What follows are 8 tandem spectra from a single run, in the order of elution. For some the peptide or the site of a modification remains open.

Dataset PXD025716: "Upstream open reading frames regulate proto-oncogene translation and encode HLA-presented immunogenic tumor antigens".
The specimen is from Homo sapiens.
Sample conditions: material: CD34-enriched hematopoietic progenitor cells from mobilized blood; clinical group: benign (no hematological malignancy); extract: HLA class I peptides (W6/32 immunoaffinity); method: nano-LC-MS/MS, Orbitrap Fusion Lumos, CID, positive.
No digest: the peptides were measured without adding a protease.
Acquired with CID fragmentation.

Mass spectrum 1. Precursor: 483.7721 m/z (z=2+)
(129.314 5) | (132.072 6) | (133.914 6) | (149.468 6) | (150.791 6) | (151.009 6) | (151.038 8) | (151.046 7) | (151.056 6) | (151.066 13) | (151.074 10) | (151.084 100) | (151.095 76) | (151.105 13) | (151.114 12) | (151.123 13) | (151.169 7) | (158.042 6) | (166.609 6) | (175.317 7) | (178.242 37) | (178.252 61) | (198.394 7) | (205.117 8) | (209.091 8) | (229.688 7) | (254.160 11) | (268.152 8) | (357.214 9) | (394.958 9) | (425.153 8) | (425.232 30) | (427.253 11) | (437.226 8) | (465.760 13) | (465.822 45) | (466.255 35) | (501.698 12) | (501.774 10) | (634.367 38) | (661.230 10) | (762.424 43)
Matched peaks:
m/z 205.117: y_2
m/z 254.160: b_2
m/z 268.152: b_5(2+)
m/z 425.232: b_8(2+)
m/z 634.367: b_6
m/z 762.424: b_7
Sequence: RPSPPVQSV
Estimated confidence: 70%
Competing matches: anything else, 30%

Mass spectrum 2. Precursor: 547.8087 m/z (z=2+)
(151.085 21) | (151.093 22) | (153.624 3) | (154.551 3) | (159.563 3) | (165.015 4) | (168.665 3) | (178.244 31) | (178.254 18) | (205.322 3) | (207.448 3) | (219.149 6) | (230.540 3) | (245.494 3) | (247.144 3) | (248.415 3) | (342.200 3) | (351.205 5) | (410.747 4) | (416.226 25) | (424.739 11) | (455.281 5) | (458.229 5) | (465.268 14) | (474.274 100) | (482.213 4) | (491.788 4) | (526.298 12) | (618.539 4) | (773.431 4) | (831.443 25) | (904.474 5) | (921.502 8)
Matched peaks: none
Sequence: unidentified

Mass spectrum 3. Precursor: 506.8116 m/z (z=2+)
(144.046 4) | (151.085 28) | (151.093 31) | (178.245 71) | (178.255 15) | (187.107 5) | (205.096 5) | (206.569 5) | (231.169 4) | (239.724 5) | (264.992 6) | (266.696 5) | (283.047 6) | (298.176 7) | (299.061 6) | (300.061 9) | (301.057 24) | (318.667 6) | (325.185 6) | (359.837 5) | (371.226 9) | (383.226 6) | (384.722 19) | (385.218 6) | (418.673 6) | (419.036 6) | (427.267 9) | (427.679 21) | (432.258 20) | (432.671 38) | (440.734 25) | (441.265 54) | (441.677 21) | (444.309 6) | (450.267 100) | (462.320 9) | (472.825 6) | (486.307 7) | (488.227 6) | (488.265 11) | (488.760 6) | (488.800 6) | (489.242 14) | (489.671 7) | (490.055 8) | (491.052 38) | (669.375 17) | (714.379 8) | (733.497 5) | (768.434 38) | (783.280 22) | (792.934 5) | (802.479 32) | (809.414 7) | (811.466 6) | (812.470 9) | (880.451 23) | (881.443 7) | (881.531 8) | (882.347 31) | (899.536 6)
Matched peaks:
m/z 298.176: b_3
m/z 384.722: b_7(2+)
m/z 432.258: b_8-H2O(2+)
m/z 441.265: b_8(2+)
m/z 450.267: y_8(2+)
m/z 768.434: b_7
m/z 802.479: y_7
m/z 881.531: b_8
m/z 899.536: y_8
Sequence: IPSIRNSIL
Estimated confidence: 80%
Competing matches: anything else, 20%

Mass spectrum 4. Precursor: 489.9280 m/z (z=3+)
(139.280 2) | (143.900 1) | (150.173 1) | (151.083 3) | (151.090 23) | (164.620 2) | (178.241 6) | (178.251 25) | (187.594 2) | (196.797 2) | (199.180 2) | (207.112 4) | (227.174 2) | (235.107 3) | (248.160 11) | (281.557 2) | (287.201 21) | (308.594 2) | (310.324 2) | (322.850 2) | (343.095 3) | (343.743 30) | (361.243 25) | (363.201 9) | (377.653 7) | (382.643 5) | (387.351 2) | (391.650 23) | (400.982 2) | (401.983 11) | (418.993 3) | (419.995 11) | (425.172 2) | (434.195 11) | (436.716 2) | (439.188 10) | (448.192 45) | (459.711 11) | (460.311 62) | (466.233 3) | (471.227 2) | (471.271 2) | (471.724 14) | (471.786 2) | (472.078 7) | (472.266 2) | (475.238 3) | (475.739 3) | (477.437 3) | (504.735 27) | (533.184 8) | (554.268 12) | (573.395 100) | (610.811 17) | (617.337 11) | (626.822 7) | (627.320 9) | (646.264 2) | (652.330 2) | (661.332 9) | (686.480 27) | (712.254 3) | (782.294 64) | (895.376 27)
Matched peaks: none
Sequence: unassigned

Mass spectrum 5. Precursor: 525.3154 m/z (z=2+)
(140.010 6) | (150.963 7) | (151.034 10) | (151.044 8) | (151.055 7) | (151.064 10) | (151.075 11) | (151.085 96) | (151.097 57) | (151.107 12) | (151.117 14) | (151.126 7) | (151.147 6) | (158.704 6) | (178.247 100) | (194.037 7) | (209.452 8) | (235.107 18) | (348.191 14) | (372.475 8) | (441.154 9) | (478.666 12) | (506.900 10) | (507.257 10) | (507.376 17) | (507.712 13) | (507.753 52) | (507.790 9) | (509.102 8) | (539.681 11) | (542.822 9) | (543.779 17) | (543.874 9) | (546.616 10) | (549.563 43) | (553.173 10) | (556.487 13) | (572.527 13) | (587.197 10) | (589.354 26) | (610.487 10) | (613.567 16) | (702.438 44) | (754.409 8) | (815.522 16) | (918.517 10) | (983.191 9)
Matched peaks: none
Sequence: no peptide assigned

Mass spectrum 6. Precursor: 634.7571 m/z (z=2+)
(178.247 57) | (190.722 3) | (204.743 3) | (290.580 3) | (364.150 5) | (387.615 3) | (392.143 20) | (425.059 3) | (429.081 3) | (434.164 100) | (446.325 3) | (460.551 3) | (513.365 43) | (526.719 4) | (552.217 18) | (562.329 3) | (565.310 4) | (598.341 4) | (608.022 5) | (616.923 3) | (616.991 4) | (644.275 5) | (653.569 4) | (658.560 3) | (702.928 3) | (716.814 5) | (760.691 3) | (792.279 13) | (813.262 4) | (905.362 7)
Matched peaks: none
Sequence: unknown

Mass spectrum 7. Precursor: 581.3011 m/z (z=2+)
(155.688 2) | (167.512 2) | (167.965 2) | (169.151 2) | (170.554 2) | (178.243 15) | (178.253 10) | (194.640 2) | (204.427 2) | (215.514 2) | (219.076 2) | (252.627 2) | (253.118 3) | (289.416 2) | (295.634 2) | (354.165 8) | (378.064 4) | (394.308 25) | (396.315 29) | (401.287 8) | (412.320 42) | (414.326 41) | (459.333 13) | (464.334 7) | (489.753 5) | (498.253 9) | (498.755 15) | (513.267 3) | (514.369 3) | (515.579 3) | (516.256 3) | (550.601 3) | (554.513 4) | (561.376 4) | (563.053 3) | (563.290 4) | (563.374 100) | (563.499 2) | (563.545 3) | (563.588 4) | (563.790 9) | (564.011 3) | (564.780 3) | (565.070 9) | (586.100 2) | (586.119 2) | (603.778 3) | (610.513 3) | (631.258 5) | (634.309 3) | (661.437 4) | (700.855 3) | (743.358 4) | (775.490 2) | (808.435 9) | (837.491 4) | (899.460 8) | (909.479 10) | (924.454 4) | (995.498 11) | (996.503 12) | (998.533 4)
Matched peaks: none
Sequence: unassigned

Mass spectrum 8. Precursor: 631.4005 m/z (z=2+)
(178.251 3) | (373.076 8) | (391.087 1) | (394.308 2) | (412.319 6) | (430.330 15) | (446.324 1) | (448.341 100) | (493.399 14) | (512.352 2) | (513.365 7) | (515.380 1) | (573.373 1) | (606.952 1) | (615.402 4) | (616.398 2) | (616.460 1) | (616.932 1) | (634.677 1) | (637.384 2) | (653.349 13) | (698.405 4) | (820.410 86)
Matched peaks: none
Sequence: no peptide assigned